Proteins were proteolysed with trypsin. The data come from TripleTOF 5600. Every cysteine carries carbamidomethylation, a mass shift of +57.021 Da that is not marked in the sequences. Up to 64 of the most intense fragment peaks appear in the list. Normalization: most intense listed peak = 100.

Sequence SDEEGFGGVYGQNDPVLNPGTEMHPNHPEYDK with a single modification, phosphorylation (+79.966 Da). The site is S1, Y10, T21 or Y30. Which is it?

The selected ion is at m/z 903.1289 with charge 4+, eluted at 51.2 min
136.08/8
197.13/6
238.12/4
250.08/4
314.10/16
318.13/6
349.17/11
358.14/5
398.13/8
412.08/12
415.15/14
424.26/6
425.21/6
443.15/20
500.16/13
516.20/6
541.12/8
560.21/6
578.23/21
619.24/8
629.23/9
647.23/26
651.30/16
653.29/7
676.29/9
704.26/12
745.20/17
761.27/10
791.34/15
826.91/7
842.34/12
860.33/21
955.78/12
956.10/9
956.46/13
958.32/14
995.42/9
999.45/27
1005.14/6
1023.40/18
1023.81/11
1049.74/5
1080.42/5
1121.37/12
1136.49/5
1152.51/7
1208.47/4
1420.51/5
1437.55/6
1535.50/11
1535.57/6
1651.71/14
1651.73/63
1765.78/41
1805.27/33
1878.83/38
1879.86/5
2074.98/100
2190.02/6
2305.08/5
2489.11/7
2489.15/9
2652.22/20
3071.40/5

The modification sits at S1, so the peptide is S[+79.9663]DEEGFGGVYGQNDPVLNPGTEMHPNHPEYDK. ion(s): b(6) at 745.20, b(9) at 958.32 and y(23) at 2652.22 | fits: S1 | does not fit: Y10. y(15) at 1765.78, y(18) at 2074.98 and y(23) at 2652.22 can be explained by S1 but not by T21. The assignment to S1 agrees with y(8) at 999.45, y(15) at 1765.78 and y(18) at 2074.98, while the assignment to Y30 does not.

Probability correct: 99%
Ion assignments:
ion	m/z
b(3)-H3PO4	314.10
QND internal	358.14
b(3)	412.08
b(4)-H3PO4	443.15
b(5)-H3PO4	500.16
b(4)	541.12
b(6)-H3PO4	647.23
y(5)	651.30
b(7)-H3PO4	704.26
b(6)	745.20
b(8)-H3PO4	761.27
b(9)-H3PO4	860.33
y(26)+++	955.78
b(9)	958.32
y(8)	999.45
b(10)-H3PO4	1023.40
y(28)+++	1023.81
b(11)-H3PO4	1080.42
b(10)	1121.37
y(9)	1136.49
y(20)++	1152.51
b(12)-H3PO4	1208.47
b(13)	1420.51
b(14)-H3PO4	1437.55
b(14)	1535.50
y(14)	1651.71
y(15)	1765.78
y(16)	1878.83
y(18)	2074.98
y(19)	2190.02
y(22)	2489.11
y(23)	2652.22